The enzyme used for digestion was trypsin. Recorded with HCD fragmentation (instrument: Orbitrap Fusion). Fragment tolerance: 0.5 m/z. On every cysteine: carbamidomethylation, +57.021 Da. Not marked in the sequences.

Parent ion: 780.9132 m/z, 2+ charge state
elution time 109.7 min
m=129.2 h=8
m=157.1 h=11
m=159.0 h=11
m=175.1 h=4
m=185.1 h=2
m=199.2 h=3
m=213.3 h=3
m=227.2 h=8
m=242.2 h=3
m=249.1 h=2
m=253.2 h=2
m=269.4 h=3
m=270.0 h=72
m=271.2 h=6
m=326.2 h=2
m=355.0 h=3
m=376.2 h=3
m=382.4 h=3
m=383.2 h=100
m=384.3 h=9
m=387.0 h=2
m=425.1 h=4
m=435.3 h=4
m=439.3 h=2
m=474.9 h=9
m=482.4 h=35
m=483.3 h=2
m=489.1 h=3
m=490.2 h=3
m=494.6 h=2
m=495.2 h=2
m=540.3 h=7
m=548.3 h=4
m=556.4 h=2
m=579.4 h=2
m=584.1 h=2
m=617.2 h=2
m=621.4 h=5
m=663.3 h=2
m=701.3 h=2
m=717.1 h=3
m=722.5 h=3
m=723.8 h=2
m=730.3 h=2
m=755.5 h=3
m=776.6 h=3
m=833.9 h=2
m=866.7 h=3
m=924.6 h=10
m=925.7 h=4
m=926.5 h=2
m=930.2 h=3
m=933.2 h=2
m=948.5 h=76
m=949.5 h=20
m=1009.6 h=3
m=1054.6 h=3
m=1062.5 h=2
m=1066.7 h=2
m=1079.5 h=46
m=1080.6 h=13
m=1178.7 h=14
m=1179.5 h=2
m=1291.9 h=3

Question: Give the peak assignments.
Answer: y(1) (175.1), y(5) (621.4), y(6) (722.5), y(8) (948.5), y(8)++ (474.9), y(9) (1079.5), y(9)++ (540.3), y(10) (1178.7), y(11) (1291.9), b(1) (157.1), b(2) (270.0), b(3) (383.2), b(4) (482.4), y(9)-NH3 (1062.5), a(1) (129.2), a(2) (242.2), b(3) isotope (384.3), b(4) isotope (483.3), y(8) isotope (949.5), y(9) isotope (1080.6), y(10) isotope (1179.5)

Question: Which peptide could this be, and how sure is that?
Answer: [Carbamyl]-LILVMPETMSVER (confidence 0.85)

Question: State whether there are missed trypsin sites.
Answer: None present.